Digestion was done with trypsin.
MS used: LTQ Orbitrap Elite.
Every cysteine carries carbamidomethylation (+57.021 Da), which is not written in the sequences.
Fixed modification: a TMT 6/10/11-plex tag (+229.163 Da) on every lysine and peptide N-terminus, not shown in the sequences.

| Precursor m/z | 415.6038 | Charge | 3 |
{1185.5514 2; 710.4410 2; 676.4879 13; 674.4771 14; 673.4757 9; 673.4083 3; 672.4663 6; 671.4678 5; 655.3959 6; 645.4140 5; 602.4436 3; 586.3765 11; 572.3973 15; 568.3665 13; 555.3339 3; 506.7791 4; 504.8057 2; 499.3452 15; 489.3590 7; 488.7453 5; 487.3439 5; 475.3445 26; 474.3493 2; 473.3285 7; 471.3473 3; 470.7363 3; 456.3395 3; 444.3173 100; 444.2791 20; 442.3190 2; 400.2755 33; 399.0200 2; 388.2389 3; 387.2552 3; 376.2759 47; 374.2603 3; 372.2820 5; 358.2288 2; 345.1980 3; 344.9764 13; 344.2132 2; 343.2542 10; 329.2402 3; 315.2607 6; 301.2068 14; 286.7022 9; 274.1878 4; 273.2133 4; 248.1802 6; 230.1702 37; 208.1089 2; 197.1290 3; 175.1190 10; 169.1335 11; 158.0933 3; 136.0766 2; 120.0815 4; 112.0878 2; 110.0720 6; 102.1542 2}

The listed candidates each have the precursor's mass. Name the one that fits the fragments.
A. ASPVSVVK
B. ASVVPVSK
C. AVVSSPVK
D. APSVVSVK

The answer is AVVSSPVK, option C. Totals of matched b and y ions: 4 for A, 4 for B, 9 for C and 3 for D.

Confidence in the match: almost certain, 99%
Explained peaks: 376.2759 = y1+ | 230.1702 = cleaved tag | 400.2755 = b2+ | 475.3445 = y2+ | 572.3973 = y3+ | 499.3452 = b3+ | 301.2068 = b1+ | 568.3665 = b4-H2O+ | 586.3765 = b4+ | 286.7022 = y3++ | 655.3959 = b5-H2O+ | 645.4140 = a5+ | 372.2820 = a2+ | 273.2133 = a1+ | 673.4083 = b5+ | 471.3473 = a3+